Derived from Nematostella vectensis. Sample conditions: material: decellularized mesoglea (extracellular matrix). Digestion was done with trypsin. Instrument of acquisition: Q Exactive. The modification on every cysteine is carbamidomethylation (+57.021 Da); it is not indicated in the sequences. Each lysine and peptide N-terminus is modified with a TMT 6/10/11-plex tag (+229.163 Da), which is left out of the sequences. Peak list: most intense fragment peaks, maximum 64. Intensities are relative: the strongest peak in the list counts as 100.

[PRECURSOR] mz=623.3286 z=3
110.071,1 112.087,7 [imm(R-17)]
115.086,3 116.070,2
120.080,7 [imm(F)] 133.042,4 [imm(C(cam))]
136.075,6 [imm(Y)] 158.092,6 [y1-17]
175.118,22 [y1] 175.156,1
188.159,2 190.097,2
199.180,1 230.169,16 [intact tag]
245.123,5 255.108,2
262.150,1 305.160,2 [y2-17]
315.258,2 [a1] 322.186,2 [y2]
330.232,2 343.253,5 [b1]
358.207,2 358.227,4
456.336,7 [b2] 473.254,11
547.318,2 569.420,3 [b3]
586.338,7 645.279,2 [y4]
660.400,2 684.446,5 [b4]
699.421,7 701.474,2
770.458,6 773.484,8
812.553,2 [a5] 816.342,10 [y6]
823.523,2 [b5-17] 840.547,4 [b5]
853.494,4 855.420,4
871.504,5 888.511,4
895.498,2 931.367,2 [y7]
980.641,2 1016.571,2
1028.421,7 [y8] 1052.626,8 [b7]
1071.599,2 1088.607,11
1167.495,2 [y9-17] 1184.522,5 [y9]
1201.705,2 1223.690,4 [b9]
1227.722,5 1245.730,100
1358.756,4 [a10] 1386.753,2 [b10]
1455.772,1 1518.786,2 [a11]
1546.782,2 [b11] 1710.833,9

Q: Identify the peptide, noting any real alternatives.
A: LLIDRPDGNYCFR
Match probability: 99%

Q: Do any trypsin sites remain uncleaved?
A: No missed cleavages.